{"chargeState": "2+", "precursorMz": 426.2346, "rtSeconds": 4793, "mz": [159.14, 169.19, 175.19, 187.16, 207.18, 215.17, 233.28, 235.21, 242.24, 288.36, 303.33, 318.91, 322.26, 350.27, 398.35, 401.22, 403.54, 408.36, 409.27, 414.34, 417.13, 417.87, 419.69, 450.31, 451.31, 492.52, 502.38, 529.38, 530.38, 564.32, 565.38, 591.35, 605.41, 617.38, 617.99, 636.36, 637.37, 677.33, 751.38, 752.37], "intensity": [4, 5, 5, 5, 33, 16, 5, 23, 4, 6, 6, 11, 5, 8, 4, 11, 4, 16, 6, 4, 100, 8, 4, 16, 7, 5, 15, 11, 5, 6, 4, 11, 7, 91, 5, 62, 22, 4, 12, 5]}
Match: SFDTLLR, 99%
Elemental formula: C38H62N10O12; Share of listed intensity explained: 53%; Bond coverage: 5 of 6; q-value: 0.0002; Precursor neutral mass: 850.455 Da; Stretches of unproven order: S1-F2
Peak annotations: y1 (175.19); a2 (207.18); b2 (235.21); y2 (288.36); a3 (322.26); b3 (350.27); y3 (401.22); p-H2O^2+ (417.13); y4 (502.38); b5 (564.32); y5 (617.38); b6 (677.33)

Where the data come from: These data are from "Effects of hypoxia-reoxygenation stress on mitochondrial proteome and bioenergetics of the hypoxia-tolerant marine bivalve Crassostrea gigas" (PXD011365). The analysed material came from Magallana gigas. Recorded for this sample: material: gill mitochondria; extract: phosphoprotein-enriched mitochondrial proteins. The protein sample was treated with trypsin for digestion. The experiment used CID for fragmentation. The fragment scans are low resolution (about ±0.5 m/z).